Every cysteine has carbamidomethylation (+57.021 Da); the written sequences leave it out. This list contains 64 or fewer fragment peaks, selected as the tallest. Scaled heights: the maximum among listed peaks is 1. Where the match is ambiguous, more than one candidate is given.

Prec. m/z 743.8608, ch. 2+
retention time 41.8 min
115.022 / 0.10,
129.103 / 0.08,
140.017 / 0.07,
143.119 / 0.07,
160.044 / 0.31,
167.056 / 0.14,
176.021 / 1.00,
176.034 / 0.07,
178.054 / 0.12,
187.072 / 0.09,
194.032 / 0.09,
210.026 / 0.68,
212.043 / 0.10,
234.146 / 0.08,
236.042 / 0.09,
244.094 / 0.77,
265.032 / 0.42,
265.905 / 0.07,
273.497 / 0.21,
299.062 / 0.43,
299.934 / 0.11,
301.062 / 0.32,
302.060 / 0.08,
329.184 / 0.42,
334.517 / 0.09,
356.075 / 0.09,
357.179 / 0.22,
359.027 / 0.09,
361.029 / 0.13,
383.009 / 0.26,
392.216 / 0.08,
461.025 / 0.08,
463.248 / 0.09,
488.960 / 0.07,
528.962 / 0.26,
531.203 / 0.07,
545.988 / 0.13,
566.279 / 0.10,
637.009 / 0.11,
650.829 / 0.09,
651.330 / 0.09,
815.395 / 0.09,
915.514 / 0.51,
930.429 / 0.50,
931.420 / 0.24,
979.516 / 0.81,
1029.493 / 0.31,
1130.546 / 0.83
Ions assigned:
129.103	y1-H2O
187.072	b2
234.146	y2
244.094	b3
329.184	a4
357.179	b4
392.216	y4
463.248	y5
650.829	y13^2
651.330	y13^2+i
815.395	y8
930.429	y9
1029.493	y10
1130.546	y11
Match: N[Deamidated]AGITVDQSHAGTSK
Reliability: strong, 95%
Chemical formula: C60H99N19O25; Error: +0.7 ppm; Precursor neutral mass: 1485.707 Da

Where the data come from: Enzyme: trypsin. Data were collected on Q Exactive.